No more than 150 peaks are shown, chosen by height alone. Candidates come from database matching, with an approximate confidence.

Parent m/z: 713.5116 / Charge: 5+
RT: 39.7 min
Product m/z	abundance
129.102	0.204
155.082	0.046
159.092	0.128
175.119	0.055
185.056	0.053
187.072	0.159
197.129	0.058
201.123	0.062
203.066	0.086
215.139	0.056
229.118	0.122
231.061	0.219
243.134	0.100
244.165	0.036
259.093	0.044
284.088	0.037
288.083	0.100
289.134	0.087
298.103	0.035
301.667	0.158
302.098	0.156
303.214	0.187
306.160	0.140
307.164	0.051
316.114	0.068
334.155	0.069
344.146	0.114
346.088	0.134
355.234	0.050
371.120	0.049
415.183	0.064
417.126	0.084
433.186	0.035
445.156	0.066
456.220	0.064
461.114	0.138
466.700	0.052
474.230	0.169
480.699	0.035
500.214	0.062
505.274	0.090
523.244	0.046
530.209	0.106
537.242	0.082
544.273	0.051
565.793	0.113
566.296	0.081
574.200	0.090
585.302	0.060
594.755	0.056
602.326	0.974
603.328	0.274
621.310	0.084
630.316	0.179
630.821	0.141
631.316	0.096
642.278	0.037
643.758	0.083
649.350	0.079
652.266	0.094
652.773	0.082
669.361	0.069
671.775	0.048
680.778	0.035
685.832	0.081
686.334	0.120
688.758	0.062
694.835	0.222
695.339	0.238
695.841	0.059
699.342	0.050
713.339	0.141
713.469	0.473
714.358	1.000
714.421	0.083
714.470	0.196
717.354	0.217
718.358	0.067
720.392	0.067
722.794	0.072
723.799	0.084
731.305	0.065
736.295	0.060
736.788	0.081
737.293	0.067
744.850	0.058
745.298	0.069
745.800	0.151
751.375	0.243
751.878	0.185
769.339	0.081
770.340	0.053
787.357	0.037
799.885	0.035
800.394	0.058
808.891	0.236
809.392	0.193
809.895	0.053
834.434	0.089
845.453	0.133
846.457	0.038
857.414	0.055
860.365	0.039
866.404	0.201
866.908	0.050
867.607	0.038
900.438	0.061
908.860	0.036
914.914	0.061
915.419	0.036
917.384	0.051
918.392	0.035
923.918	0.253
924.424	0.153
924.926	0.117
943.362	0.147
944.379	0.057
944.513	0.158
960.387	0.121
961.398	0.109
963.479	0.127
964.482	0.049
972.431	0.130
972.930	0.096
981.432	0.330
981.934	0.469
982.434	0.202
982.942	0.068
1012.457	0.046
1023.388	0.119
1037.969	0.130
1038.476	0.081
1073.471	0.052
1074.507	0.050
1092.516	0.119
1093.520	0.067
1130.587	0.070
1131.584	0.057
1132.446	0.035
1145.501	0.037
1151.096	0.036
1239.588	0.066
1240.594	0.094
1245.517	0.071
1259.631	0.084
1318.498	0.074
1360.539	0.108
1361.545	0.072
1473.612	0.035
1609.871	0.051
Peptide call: (+43.01)-KKEDDDGEIDDGEIDDDDLEEGEVKDPSDRK
How sure: very high, 99%
PTMs: carbamylation on the N-terminus
Theoretical neutral mass: 3562.5191 Da
Mass error: +0.7 ppm
Matched intensity: 66%
Neutral mass: 3562.522 Da
Order not fixed by the main ion series: K1-D4, D5-E8, G22-E23, S28-D29, R30-K31
Fragment annotation: 303.214 [y2]; 505.274 [y4]; 602.326 [y5]; 301.667 [y5^2]; 717.354 [y6]; 845.453 [y7]; 944.513 [y8]; 1130.587 [y10]; 565.793 [y10^2]; 1259.631 [y11]; 630.316 [y11^2]; 694.835 [y12^2]; 751.375 [y13^2]; 808.891 [y14^2]; 866.404 [y15^2]; 923.918 [y16^2]; 981.432 [y17^2]; 1037.969 [y18^2]; 544.273 [b4]; 960.387 [b8]; 480.699 [b8^2]; 1073.471 [b9]; 537.242 [b9^2]; 594.755 [b10^2]; 652.266 [b11^2]; 1360.539 [b12]; 680.778 [b12^2]; 745.298 [b13^2]; 129.102 [y1-18]; 585.302 [y5-17]; 699.342 [y6-18]; 621.310 [y11-18^2]; 685.832 [y12-18^2]; 799.885 [y14-18^2]; 914.914 [y16-18^2]; 972.431 [y17-18^2]; 642.278 [b5-17]; 943.362 [b8-17]; 643.758 [b11-17^2]; 671.775 [b12-18^2]; 736.295 [b13-18^2]; 736.788 [b13-17^2]; 1023.388 [b18-17^2]; 185.056 [internal SD-18]; 187.072 [internal GE]; 201.123 [internal ID-28]; 203.066 [internal SD]; 215.139 [internal EI-28]; 229.118 [internal ID]; 231.061 [internal DD]; 243.134 [internal EI]; 259.093 [internal EE]; 284.088 [internal DGE-18]; 288.083 [internal DDG]; 298.103 [internal EEG-18]; 302.098 [internal DGE]; 316.114 [internal EEG]; 344.146 [internal IDD]; 346.088 [internal DDD]; 415.183 [internal DGEI]; 417.126 [internal DDGE]; 445.156 [internal EEGE]; 456.220 [internal PSDR]; 461.114 [internal DDDD]; 566.296 [y10^2+i]; 603.328 [y5+i]; 630.821 [y11^2+i]; 652.773 [b11^2+i]; 686.334 [y12-18^2+i]; 695.339 [y12^2+i]; 695.841 [y12^2+2i]; 718.358 [y6+i]; 737.293 [b13-17^2+i]; 751.878 [y13^2+i]; 800.394 [y14-18^2+i]; 809.392 [y14^2+i]; 809.895 [y14^2+2i]; 846.457 [y7+i]; 866.908 [y15^2+i]; 915.419 [y16-18^2+i]; 924.424 [y16^2+i]; 924.926 [y16^2+2i]; 961.398 [b8+i]; 972.930 [y17-18^2+i]; 981.934 [y17^2+i]; 982.434 [y17^2+2i]; 982.942 [y17^2+3i]; 1038.476 [y18^2+i]; 1131.584 [y10+i]; 1361.545 [b12+i]

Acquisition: Organism(s): Homo sapiens. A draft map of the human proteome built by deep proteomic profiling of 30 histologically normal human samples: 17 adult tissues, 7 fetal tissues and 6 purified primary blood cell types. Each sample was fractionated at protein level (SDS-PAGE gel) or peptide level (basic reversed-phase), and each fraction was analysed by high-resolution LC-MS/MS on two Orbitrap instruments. The sample: clinical group: histologically normal; time: adult; material: CD4+ T cells; extract: basic reversed-phase peptide fractionation; method: basic reversed-phase fractionation, LTQ Orbitrap Elite; fraction: 13. Digestion protease: trypsin. Acquired with HCD fragmentation.